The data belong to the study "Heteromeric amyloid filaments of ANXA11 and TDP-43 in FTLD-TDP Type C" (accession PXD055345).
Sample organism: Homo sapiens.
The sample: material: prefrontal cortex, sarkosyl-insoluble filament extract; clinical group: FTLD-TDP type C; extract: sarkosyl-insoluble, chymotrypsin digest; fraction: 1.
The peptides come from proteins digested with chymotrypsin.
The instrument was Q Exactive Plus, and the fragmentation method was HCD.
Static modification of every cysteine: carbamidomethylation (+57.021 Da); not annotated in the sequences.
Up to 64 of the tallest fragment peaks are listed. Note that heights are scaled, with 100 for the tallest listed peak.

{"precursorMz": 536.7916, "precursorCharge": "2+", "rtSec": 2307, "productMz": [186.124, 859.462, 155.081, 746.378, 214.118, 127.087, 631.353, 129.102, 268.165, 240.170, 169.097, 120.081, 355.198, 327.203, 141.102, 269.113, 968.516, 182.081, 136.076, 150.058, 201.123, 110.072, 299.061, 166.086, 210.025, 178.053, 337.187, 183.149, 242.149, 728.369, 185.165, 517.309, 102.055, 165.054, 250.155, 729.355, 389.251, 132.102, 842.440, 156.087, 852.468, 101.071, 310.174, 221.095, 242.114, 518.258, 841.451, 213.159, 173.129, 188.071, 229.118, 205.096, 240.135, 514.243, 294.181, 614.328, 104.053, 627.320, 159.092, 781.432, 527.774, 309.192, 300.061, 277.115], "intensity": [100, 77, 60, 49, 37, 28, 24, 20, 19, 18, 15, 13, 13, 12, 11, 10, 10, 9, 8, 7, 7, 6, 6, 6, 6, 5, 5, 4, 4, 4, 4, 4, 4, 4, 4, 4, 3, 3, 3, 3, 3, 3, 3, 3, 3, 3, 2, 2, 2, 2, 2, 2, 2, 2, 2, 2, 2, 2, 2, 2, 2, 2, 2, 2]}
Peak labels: {"132.102": "y1 +L", "389.251": "y3 +RT", "517.309": "y4 +Q", "631.353": "y5 +N", "746.378": "y6 +D", "859.462": "y7 +I", "214.118": "b2 +NV", "327.203": "b3 +I", "250.155": "y4-H2O++", "614.328": "y5-NH3", "728.369": "y6-H2O", "729.355": "y6-NH3", "841.451": "y7-H2O", "842.440": "y7-NH3", "309.192": "b3-H2O", "310.174": "b3-NH3", "186.124": "a2", "185.165": "int VI-CO", "201.123": "int ID-CO", "213.159": "int VI", "229.118": "int ID", "101.071": "Q immonium"}
Assignment: NVIDNQRTL, 0.99
Elemental formula: C44H77N15O16
Precursor mass error: +1.3 ppm
Matched intensity: 51%
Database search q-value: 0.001
Source protein: Rap guanine nucleotide exchange factor 4 (RAPGEF4, Q8WZA2)
Residues: 991-999
Precursor neutral mass: 1071.569 Da
Residues whose order the peaks leave open: N1-V2, R7-T8